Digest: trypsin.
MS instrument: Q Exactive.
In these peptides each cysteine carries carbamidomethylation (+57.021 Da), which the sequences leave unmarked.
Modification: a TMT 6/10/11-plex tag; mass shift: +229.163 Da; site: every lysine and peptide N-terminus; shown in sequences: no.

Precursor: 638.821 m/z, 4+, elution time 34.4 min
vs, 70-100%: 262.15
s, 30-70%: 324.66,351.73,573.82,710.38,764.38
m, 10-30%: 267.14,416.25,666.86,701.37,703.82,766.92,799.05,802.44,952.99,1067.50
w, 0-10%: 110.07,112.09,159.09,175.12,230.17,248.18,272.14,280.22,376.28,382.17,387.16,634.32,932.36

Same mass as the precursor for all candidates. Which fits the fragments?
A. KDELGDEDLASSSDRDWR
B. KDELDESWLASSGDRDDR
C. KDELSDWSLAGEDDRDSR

Option C. Count the b and y ions that match: 3 for A, 3 for B and 15 for C.

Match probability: 0.99
Annotation: {"R-NH3 immonium": 112.09, "W immonium": 159.09, "y1": 175.12, "intact tag": 230.17, "y2": 262.15, "y4++": 267.14, "internal DR": 272.14, "y5++": 324.66, "b2++": 351.73, "y6++": 382.17, "internal DDR": 387.16, "b3++": 416.25, "b6++": 573.82, "precursor-H2O++++": 634.32, "b7++": 666.86, "b8-H2O++": 701.37, "y12++": 703.82, "b8++": 710.38, "b16+++": 764.38, "b9++": 766.92, "b10++": 802.44, "y8-NH3": 932.36, "b13++": 952.99}